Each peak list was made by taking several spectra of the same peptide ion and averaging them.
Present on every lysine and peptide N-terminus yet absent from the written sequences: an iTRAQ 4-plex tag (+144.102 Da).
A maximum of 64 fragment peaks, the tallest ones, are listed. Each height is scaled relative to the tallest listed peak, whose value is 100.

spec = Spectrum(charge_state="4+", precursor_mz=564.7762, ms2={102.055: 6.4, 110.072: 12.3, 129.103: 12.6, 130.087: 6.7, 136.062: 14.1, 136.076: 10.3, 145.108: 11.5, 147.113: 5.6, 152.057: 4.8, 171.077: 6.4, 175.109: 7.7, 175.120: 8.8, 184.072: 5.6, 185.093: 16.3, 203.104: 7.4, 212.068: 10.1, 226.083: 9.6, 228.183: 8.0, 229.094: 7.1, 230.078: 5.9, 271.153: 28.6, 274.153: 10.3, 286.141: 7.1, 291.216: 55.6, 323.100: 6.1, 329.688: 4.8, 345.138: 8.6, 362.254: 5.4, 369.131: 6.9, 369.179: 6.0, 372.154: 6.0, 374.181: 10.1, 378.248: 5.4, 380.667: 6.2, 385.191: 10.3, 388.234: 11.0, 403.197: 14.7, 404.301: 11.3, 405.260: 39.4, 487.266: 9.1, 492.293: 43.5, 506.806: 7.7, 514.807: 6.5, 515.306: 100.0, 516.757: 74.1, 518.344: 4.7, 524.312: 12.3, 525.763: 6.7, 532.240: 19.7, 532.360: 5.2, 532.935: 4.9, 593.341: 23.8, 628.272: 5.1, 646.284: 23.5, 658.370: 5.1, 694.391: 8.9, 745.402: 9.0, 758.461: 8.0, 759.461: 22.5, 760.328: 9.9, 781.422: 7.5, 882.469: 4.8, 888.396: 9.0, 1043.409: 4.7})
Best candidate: EEENNQNGLTTTSTTSNK 99%
Calculated mass: 2255.0757 Da | Order not shown by the fragments: Q6-T11
Ions assigned:
102.055,immonium E
145.108,tag ion
274.153,b1
291.216,y1
388.234,y2-NH3
403.197,b2
405.260,y2
492.293,y3
532.240,b3
593.341,y4
628.272,b4-H2O
646.284,b4
694.391,y5
760.328,b5
781.422,y6
882.469,y7

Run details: Sample origin: Plasmodium falciparum. Ion dissociation was performed by HCD.